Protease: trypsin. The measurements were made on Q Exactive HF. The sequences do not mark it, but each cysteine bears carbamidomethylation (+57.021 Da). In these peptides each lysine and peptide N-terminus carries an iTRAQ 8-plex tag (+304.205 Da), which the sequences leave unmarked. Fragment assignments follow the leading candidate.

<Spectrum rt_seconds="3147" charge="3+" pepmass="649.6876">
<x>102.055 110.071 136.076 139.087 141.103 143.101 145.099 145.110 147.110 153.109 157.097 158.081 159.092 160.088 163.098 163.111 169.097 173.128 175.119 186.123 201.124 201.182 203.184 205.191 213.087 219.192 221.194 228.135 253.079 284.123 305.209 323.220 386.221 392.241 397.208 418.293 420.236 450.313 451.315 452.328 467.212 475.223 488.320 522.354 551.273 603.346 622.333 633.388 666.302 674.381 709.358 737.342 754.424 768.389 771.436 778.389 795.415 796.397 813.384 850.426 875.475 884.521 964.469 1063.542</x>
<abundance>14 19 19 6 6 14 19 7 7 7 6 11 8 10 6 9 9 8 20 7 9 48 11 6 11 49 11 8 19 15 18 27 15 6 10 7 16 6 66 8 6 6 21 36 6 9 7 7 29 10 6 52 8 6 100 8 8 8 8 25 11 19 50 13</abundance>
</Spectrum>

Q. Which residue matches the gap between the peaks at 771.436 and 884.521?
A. A difference of 113.085 is observed; it matches leucine or isoleucine (L/I), residue mass 113.084.

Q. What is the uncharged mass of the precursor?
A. 1946.041 Da = 3 × (m/z − 1.00728).

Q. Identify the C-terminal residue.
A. R (arginine).

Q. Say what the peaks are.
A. 175.12 (y1), 488.32 (y4), 603.35 (y5), 674.38 (y6), 771.44 (y7), 386.22 (y7 2+), 884.52 (y8), 420.24 (b1), 551.27 (b2), 666.30 (b3), 737.34 (b4), 850.43 (b5), 964.47 (b6), 1063.54 (b7), 392.24 (a1), 284.12 (int(PAD)), 397.21 (int(LPAD))

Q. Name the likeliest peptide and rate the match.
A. DMDALNVLPADIVTR
Posterior probability: 0.99